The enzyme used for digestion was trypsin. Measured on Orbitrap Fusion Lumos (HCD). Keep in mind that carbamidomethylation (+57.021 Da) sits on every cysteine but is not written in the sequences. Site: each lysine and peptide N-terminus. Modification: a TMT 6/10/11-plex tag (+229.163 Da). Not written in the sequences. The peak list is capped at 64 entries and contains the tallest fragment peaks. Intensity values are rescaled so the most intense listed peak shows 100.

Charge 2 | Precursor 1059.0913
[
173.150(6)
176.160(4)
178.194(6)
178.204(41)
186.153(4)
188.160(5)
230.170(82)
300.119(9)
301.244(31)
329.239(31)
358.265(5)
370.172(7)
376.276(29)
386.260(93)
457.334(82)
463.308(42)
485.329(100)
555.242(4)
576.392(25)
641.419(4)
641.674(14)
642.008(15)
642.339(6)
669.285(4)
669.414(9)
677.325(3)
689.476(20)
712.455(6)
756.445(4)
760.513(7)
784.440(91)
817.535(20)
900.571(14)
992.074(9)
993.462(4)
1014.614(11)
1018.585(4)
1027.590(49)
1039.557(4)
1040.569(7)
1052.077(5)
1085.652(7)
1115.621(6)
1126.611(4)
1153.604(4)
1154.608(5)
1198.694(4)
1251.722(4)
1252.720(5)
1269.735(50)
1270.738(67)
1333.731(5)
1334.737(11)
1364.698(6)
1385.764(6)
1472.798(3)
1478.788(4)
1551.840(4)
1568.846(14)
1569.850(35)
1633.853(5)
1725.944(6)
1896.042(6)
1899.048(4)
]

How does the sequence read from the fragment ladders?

Converting the precursor at m/z 1059.0913 (2+) to neutral mass gives 2116.168 Da.

For the y series, read from the C-terminus and start from water plus a proton (19.018):
y1 376.276: +357.258 = K(+229.16)
y2 463.308: +87.032 = S
y3 576.392: +113.084 = L/I
y4 689.476: +113.084 = L/I
y5 760.513: +71.037 = A
y6 817.535: +57.022 = G
y ion 1333.731: +516.196 = an open gap
What is left from the last y ion to MH+: 783.44 = an open gap

b ladder from the N-terminus, baseline proton = 1.007:
b1 329.239: +328.232 = V with the terminal +229.16
b2 386.260: +57.021 = G
b3 485.329: +99.069 = V
b5 669.414: +184.085 = perhaps P + S (order unknown)
b6 784.440: +115.026 = D
b ion 1039.557: +255.117 = an open gap
b ion 1153.604: +114.047 = N

Joining the ladders at b 1153.604 and y 817.535: 147.04 = M(+15.99)

Partial sequence: VGV(184.085 Da)D(255.117 Da)NM(ox)GALLSK. L is written for L/I.

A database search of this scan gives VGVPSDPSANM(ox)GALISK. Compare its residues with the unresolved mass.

Gap 184.085 -> PS (184.085)
Gap 255.117 -> PSA (255.122)
Calculated mass 2116.160 Da; observed 2116.168 Da.

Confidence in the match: 0.99
Fragment ions:
230.170	intact tag
300.119	int PSD
301.244	a1
329.239	b1
358.265	a2
370.172	int PSAN
376.276	y1
386.260	b2
457.334	a3
463.308	y2
485.329	b3
555.242	int PSDPSA
576.392	y3
641.419	a5
669.414	b5
689.476	y4
756.445	a6
760.513	y5
784.440	b6
817.535	y6
900.571	y7-CH4SO
1014.614	y8-CH4SO
1039.557	b9
1085.652	y9-CH4SO
1153.604	b10
1154.608	b10 isotope
1269.735	y11-CH4SO
1270.738	y11-CH4SO isotope
1333.731	y11
1364.698	b13-CH4SO
1568.846	y14-CH4SO